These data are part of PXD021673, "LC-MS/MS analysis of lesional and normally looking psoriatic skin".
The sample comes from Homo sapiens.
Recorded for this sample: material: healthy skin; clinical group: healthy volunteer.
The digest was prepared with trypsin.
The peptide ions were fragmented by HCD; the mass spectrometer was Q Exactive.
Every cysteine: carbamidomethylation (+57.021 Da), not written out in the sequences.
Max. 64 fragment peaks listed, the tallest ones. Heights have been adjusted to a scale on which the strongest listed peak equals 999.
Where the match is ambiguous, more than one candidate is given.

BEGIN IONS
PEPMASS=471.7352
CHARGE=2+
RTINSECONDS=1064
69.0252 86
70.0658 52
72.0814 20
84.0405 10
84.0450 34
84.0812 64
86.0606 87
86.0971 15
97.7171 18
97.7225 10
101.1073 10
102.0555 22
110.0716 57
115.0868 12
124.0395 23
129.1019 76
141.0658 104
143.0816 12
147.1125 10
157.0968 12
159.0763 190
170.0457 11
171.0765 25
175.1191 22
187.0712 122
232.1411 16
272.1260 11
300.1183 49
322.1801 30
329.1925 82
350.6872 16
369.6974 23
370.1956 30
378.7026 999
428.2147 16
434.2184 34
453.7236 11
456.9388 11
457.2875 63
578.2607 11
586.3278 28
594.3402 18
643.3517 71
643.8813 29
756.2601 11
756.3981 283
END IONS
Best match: GEP[Oxidation]GEKGPR
Certainty: probable, 90%
PTMs: oxidation on P3
Formula: C38H63N13O15
Calculated monoisotopic mass: 941.4567 Da
Matched intensity: 76%
Bonds covered: 6 of 8
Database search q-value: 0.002
Organism: Homo sapiens
Neutral mass: 941.456 Da
Assigned peaks: 378.7026 [y7++]; 756.3981 [y7]; 159.0763 [a2]; 187.0712 [b2]; 329.1925 [y3]; 643.3517 [y6]; 84.0812 [immonium K-NH3]; 457.2875 [y4]; 70.0658 [immonium P]; 300.1183 [b3]; 434.2184 [y8-H2O++]; 84.0450 [immonium E-H2O]; 322.1801 [y6++]; 586.3278 [y5]; 171.0765 [int. P[Oxidation]G]; 369.6974 [y7-H2O++]; 175.1191 [y1]; 102.0555 [immonium E]; 428.2147 [int. P[Oxidation]GEK]; 143.0816 [int. P[Oxidation]G-CO]; 272.1260 [a3]; 101.1073 [immonium K]